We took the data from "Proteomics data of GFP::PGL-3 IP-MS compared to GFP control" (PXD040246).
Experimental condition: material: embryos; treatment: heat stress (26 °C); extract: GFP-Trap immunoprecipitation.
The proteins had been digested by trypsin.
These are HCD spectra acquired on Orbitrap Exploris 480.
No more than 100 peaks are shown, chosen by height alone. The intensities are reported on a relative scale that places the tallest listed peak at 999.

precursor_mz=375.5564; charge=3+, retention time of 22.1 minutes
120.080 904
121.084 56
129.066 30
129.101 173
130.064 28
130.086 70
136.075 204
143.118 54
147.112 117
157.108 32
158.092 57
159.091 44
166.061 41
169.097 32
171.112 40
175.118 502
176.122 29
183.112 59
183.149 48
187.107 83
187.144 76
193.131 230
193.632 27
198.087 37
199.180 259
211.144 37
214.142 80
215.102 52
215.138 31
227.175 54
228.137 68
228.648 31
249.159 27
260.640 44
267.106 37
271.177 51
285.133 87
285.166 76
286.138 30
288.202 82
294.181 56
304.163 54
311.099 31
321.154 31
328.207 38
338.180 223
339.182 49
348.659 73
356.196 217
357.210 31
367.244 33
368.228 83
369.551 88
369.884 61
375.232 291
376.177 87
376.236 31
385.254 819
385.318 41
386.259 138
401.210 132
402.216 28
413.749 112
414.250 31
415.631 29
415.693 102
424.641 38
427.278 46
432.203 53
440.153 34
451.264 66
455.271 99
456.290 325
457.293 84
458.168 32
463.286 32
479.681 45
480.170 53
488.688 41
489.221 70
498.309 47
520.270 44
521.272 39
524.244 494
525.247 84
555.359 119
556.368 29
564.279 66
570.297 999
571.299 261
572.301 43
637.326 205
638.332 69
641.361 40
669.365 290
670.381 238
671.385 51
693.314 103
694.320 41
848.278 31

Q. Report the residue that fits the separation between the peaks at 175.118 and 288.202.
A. Gap 113.084: leucine or isoleucine (L/I), residue mass 113.084.

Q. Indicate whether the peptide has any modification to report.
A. No, none to report.

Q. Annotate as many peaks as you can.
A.
- y1+ +R, 175.118
- y2+ +L, 288.202
- y3+ +P, 385.254
- y3++, 193.131
- y4+ +A, 456.290
- y4++, 228.648
- y5+ +V, 555.359
- y6+ +D, 670.381
- b2+ +RQ, 285.166
- b4+ +AV, 455.271
- b4++, 228.137
- b5+ +D, 570.297
- b6+ +V, 669.365
- y1-H2O+, 157.108
- y1-NH3+, 158.092
- y2-NH3+, 271.177
- y3-H2O+, 367.244
- y3-NH3+, 368.228
- a3+, 328.207
- a4+, 427.278
- precursor-H2O+++, 369.551
- internal-AV-CO, 143.118
- internal-AP, 169.097
- internal-AV, 171.112
- internal-PL-CO, 183.149
- internal-VD-CO, 187.107
- internal-PL, 211.144
- internal-VD, 215.102
- internal-AVD, 286.138
- y1+ M+1, 176.122
- y3++ M+1, 193.632
- precursor-H2O+++ M+1, 369.884
- y3+ M+1, 386.259
- y4+ M+1, 457.293
- y5+ M+1, 556.368
- b5+ M+1, 571.299
- b5+ M+2, 572.301
- y6+ M+1, 671.385

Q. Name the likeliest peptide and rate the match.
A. {"RQAVDVAPLR": "firm"}

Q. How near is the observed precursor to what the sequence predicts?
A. With a calculated m/z of 375.5560, the error comes to +1.0 ppm.

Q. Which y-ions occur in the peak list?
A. y1, y2, y3, y4, y5 and y6.

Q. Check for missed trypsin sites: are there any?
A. Yes, 1; the enzyme did not cut after R1.